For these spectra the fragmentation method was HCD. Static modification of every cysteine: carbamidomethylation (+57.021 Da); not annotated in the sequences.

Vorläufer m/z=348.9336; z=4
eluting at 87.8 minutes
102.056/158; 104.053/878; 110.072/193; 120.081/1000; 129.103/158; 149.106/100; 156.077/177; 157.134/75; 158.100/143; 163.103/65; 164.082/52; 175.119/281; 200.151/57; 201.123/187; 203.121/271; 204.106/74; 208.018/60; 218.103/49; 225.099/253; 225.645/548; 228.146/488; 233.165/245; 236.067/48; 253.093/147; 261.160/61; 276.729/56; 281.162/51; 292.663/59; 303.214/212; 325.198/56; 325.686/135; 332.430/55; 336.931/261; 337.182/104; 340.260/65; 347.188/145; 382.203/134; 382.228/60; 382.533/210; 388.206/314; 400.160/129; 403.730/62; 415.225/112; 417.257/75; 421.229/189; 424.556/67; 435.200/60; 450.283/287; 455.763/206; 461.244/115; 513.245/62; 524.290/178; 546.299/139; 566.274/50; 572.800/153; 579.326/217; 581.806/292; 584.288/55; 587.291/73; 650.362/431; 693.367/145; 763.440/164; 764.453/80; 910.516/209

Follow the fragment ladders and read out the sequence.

For the precursor at m/z 348.9336 in charge state 4+, the neutral mass is 1391.705 Da.

y series, read from the C-terminus, starting from water plus a proton (19.018):
y1 175.119: +156.101 = R
y2 303.214: +128.095 = K
y3 450.283: +147.069 = F
y4 579.326: +129.043 = E
y5 650.362: +71.036 = A
y6 763.440: +113.078 = L/I
y7 910.516: +147.076 = F
Taking the last y ion from MH+ leaves 482.20 = a gap (residues unknown)

Combined: [482.20]FLAEFKR. These steps give only the mass of each gap. I and L are not distinguished.

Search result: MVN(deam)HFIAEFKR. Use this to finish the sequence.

MVN(deam)H weighs 482.195, for the gap of 482.20.
Its calculated mass is 1391.702 Da, and the precursor gives 1391.705.

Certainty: 99%
Assignments: 102.06 imm E, 104.05 imm M, 110.07 imm H, 120.08 imm F, 175.12 y1, 203.12 a2, 225.10 internal N(deam)H-28, 225.65 y3(2+), 233.17 internal FI-28, 253.09 internal N(deam)H, 261.16 internal FI, 281.16 y4-18(2+), 303.21 y2, 325.69 y5(2+), 382.23 y6(2+), 388.21 y9(3+), 400.16 internal N(deam)HF, 421.23 y10(3+), 450.28 y3, 455.76 y7(2+), 513.25 internal N(deam)HFI, 524.29 y8(2+), 572.80 y9-18(2+), 579.33 y4, 581.81 y9(2+), 650.36 y5, 763.44 y6, 910.52 y7